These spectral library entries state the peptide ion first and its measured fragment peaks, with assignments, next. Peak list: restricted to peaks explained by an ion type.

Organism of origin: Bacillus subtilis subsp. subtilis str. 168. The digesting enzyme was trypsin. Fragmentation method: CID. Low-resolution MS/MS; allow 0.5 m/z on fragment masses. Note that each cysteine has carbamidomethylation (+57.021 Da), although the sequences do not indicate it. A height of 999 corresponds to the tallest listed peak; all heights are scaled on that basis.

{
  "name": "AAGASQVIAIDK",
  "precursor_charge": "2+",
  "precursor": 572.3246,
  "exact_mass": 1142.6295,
  "mz_array": [563.37,873.52,446.25,1001.59,882.50,698.36,658.40,786.43,559.28,262.14,536.72,501.16,492.29,769.45,375.20,200.05,560.14,271.06],
  "intensity_array": [999,276,238,224,173,150,142,132,126,118,109,91,85,80,66,62,54,54],
  "ann": ["precursor-18^2","y8","y4","y10","b10","b8","y6","y7","y5","y2","y11^2","y10^2","y10-18^2","b9","y3","b3","y5 iso1","b4"]
}
Chance of being right: 99%

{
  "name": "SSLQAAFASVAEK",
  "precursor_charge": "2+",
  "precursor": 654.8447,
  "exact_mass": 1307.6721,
  "mz_array": [751.37,822.41,893.45,645.61,533.30,604.38,611.44,567.80,1021.44,558.28,487.32,1162.47,446.26,705.40,944.51],
  "intensity_array": [999,950,913,703,503,427,340,293,263,259,235,195,156,145,123],
  "ann": ["y7","y8","y9","precursor-18^2","y5","y6","y12^2","y11^2","y10","b6","b5","b12","y4","b7","b10-18"]
}
Chance of being right: 99%